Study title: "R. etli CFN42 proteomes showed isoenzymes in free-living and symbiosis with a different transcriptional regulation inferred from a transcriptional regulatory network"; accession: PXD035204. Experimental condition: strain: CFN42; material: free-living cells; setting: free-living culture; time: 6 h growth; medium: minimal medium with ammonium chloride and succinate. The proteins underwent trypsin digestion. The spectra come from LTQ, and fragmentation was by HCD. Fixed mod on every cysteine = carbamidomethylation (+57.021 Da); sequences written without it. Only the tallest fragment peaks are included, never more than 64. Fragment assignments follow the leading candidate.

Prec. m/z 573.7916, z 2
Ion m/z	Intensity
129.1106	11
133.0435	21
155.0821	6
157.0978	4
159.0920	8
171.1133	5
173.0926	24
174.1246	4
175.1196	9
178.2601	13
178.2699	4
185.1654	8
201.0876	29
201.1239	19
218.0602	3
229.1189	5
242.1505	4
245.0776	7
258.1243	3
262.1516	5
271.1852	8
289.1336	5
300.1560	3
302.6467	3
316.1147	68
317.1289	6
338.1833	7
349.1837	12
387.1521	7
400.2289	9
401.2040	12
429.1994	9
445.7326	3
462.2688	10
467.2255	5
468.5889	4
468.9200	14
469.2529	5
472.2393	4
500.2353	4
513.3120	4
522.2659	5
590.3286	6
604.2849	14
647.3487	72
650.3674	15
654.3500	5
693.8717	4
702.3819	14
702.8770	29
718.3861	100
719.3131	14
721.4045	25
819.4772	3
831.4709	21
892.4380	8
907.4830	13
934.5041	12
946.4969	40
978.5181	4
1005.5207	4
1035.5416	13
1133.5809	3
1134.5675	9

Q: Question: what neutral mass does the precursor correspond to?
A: 1145.569 Da, found by subtracting 1.00728 from the m/z and multiplying the difference by 2.

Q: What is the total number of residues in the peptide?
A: 11 residues.

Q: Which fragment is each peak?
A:
y1+	175.1196
y2+	262.1516
y3+	349.1837
y4+	462.2688
y5+	590.3286
y6+	647.3487
y7+	718.3861
y8+	831.4709
y9+	946.4969
b2+	201.0876
b3+	316.1147
b4+	429.1994
b5+	500.2353
a2+	173.0926
a4+	401.2040
a5+	472.2393
internal LS	201.1239
internal DI	229.1189
internal QL	242.1505
internal ED	245.0776
internal DIA	300.1560

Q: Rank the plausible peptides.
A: AEDIAGQLSSR (99%)